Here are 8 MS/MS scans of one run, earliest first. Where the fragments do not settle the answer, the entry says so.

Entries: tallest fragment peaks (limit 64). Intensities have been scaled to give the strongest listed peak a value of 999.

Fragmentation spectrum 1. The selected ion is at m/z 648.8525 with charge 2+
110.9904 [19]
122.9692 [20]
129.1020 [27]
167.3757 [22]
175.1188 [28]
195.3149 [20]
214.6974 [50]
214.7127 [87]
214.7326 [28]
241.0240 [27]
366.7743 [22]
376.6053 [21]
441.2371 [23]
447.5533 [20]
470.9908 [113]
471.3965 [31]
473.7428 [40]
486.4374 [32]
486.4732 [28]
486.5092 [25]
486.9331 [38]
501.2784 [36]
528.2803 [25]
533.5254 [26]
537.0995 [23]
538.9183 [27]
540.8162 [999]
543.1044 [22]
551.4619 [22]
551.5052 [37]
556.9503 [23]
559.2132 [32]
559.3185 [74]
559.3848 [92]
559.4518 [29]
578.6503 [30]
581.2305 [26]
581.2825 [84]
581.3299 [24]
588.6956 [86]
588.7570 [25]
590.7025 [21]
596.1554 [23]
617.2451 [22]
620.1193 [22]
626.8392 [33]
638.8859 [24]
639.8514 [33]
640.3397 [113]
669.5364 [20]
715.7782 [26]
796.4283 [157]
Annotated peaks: y10++ = 540.8162; y8 = 796.4283; precursor-NH3++ = 640.3397; b4 = 501.2784; precursor-H2O++ = 639.8514; y1 = 175.1188
Suggested sequence: TDKRPPVPSSGR
Confidence: 0.75

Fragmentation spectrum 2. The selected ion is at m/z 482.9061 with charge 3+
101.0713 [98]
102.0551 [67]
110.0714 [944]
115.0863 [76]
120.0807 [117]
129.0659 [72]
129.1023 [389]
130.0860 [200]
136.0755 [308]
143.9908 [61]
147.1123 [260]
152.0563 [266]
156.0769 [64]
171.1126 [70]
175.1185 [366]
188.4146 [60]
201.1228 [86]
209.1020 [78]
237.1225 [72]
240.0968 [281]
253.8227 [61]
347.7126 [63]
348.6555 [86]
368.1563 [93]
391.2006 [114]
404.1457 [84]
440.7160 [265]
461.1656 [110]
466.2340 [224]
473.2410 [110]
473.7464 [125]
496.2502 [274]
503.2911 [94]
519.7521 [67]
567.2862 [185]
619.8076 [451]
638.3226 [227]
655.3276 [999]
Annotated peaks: y12++ = 655.3276; imm(H) = 110.0714; y11++ = 619.8076; y1 = 175.1185; imm(Y) = 136.0755; y4 = 496.2502; b8++ = 440.7160; y6 = 638.3226; y5 = 567.2862; b6++ = 348.6555; b2 = 209.1020; b10++ = 519.7521; imm(E) = 102.0551
Suggested sequence: HASRDELAASAYR
Confidence: 0.99
Modifications: none
Precursor error: -3.2 ppm
Source protein: Advillin (Avil, O88398)
Order not fixed by the main ion series: S3-E6, A11-Y12

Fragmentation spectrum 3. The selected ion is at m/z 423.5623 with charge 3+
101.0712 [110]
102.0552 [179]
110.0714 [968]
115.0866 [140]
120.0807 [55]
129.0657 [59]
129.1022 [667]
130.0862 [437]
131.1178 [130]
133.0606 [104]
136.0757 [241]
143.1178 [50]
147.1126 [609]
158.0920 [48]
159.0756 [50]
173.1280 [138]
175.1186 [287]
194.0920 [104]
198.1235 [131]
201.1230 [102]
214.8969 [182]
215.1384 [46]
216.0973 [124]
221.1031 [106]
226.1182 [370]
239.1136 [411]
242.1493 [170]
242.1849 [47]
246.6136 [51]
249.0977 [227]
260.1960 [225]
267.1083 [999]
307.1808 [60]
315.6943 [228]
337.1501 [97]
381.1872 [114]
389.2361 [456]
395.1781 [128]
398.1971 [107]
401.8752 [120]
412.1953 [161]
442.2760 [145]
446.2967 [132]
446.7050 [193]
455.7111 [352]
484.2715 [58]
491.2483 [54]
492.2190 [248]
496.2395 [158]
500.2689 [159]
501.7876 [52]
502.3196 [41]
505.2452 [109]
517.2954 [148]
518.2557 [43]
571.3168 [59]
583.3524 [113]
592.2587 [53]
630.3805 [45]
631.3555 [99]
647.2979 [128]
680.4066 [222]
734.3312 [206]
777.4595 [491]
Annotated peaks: b2 = 267.1083; imm(H) = 110.0714; y1-H2O = 129.1022; y1 = 147.1126; y7 = 777.4595; y7++ = 389.2361; y1-NH3 = 130.0862; a2 = 239.1136; PQ internal = 226.1182; b8++ = 455.7111; b4 = 492.2190; b2-H2O = 249.0977; y2 = 260.1960; y6 = 680.4066; b8-H2O++ = 446.7050; imm(E) = 102.0552; b7++ = 412.1953; b9-H2O++ = 496.2395; y4 = 446.2967; PQ-CO internal = 198.1235; y5 = 583.3524; imm(Q) = 101.0712; b9++ = 505.2452; PPHSVL internal = 631.3555; y9++ = 501.7876; b4++ = 246.6136; y2-H2O = 242.1849; y4-NH3++ = 215.1384
Suggested sequence: HEPQPPHSVLK
Confidence: 0.99
Modifications: none
Precursor error: -1.8 ppm
Source protein: NCK-interacting protein with SH3 domain (Nckipsd, Q9ESJ4)
Order not fixed by the main ion series: H1-E2, P3-Q4

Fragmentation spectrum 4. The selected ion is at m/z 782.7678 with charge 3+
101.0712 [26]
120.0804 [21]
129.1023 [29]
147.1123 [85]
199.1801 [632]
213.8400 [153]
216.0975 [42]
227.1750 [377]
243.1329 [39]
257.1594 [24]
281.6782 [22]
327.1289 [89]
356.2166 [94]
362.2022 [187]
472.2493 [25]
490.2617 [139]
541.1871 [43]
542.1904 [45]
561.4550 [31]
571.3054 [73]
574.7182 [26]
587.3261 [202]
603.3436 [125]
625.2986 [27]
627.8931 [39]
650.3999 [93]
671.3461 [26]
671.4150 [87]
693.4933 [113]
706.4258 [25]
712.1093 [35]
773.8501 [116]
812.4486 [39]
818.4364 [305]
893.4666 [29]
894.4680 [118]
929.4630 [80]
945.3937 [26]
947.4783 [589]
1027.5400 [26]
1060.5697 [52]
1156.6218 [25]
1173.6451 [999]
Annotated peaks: b11 = 1173.6451; a2 = 199.1801; b2 = 227.1750; b11++ = 587.3261; b10 = 1060.5697; b11-NH3 = 1156.6218; imm(F) = 120.0804
Suggested sequence: LILDGKSFEGLIDTGADVTIIR
Confidence: 0.60

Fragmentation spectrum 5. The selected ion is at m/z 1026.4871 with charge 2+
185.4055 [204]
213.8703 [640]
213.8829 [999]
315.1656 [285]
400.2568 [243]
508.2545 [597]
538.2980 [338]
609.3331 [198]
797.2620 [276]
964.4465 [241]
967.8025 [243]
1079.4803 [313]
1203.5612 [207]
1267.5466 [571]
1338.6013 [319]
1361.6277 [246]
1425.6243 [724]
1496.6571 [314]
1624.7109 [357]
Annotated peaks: y15 = 1425.6243; y4 = 508.2545; y13 = 1267.5466; y18 = 1624.7109; b7-H2O = 538.2980; y14 = 1338.6013; y16 = 1496.6571; y11 = 1079.4803; b4 = 315.1656; y15-CH4SO = 1361.6277; y13-CH4SO = 1203.5612; b8-H2O = 609.3331
Suggested sequence: SGLGLGAASASTSGSGPADSVM[+15.9949]R
Confidence: 0.90
Modifications: oxidation on M22
Precursor error: +0.3 ppm
Source protein: Microtubule-associated protein 6 (Map6, Q7TSJ2)
Order not fixed by the main ion series: S1-G4, G6-A7, S11-T12, S13-D19, S20-R23

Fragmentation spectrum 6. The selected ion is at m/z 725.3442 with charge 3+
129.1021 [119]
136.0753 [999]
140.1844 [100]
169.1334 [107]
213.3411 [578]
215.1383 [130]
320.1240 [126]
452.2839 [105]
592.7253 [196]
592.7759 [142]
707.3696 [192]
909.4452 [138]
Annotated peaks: y12++ = 707.3696; y10++ = 592.7759; y1-H2O = 129.1021
Suggested sequence: KC[+57.0215]QEQSTKFEISSNSC[+57.0215]LK
Confidence: 0.60

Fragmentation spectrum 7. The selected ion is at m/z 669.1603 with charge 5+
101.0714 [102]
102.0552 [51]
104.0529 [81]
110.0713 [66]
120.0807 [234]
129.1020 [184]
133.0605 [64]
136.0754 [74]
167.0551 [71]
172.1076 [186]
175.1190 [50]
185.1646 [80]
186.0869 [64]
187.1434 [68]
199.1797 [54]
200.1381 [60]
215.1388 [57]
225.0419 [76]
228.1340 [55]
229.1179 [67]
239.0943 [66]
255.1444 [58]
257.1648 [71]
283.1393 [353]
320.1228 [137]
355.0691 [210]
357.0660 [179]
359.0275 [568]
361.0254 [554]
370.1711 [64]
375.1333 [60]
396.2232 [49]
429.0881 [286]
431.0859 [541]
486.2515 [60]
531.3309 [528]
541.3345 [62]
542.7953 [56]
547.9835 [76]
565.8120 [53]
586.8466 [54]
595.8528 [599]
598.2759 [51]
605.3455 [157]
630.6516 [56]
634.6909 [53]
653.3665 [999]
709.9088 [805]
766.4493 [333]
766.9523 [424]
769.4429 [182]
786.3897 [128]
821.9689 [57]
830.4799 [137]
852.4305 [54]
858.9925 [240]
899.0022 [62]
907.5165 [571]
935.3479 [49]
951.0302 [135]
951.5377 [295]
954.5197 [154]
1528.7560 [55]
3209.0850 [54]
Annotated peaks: y11++ = 653.3665; y12++ = 709.9088; y10++ = 595.8528; y16++ = 907.5165; y9++ = 531.3309; y13++ iso1 = 766.9523; PGQ internal = 283.1393; y13++ = 766.4493; y17++ iso1 = 951.5377; y15++ = 858.9925; b7 = 769.4429; y16+++ = 605.3455; b9 = 954.5197; y14++ = 830.4799; y17++ = 951.0302; imm(Q) = 101.0714; imm(M) = 104.0529; EV internal = 229.1179; GQ internal = 186.0869; SPGQ internal = 370.1711; b5 = 541.3345; y16-NH3++ = 899.0022; MEN internal = 375.1333; NI-CO internal = 200.1381; y2-NH3 = 255.1444; y14-NH3++ = 821.9689; b14 = 1528.7560; NI internal = 228.1340; y10-H2O++ = 586.8466; imm(E) = 102.0552; y1 = 175.1190; PGQI internal = 396.2232
Suggested sequence: KIGELEVGQMENISPGQIIDEPIRPVNIPR
Confidence: 0.90
Modifications: none
Precursor error: -4.8 ppm
Source protein: Unconventional myosin-Va (Myo5a, Q99104)
Order not fixed by the main ion series: K1-L5, E6-V7, G8-Q9, M10-I13, P22-P29

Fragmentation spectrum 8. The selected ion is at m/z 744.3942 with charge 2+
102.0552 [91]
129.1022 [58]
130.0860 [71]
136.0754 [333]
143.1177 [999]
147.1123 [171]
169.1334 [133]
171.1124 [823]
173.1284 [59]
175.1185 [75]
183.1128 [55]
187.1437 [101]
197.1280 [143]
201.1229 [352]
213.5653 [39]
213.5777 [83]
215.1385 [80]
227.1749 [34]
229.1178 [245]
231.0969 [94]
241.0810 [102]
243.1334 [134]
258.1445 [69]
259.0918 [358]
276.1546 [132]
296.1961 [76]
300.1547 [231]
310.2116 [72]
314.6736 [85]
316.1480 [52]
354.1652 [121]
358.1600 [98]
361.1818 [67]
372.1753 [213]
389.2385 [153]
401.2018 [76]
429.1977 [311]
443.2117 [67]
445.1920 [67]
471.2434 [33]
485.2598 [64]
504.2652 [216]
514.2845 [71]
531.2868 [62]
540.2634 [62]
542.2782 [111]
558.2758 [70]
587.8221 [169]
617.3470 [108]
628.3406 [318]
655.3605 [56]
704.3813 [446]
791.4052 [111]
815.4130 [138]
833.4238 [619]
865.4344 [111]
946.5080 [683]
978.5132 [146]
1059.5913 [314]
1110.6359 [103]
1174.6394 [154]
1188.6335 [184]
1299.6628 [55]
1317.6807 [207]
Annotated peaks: a2 = 143.1177; b2 = 171.1124; y8 = 946.5080; y7 = 833.4238; y6 = 704.3813; EE internal = 259.0918; SL internal = 201.1229; y9 = 1059.5913; b4 = 429.1977; b3 = 300.1547; y4 = 504.2652; EEL internal = 372.1753; y11 = 1317.6807; y10 = 1188.6335; y1 = 147.1123; y3 = 389.2385; y7-H2O = 815.4130; EL internal = 243.1334; y2 = 276.1546; EEL-H2O internal = 354.1652; b5 = 542.2782; y5 = 617.3470; EE-H2O internal = 241.0810; VEE internal = 358.1600; EE-CO internal = 231.0969; imm(E) = 102.0552; EL-CO internal = 215.1385; a4 = 401.2018; a5 = 514.2845; y1-NH3 = 130.0860; y2-H2O = 258.1445; ESLD internal = 445.1920; EELL internal = 485.2598; SL-CO internal = 173.1284; y1-H2O = 129.1022; b6 = 655.3605; SL-H2O internal = 183.1128; y11-H2O = 1299.6628; SLD internal = 316.1480; LL internal = 227.1749; VEEL internal = 471.2434
Suggested sequence: AVEELLESLDLEK
Confidence: 0.99
Modifications: none
Precursor error: -1.9 ppm
Source protein: Unconventional myosin-XVIIIa (Myo18a, Q9JMH9)
Order not fixed by the main ion series: A1-V2
Probably mixed in: DLYANTVLSGGTTM[+15.9949]YPGIADR (3+, m/z 744.36): y1 = 175.1185; b2 = 229.1178; y3 = 361.1818; y5 = 531.2868; y6 = 628.3406; y7 = 791.4052

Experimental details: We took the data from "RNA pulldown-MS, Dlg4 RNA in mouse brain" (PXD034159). Species of origin: Mus musculus. Recorded for this sample: material: brain lysate; extract: RNA pulldown eluate (biotin elution). Digest: trypsin. Data were collected on Q Exactive HF.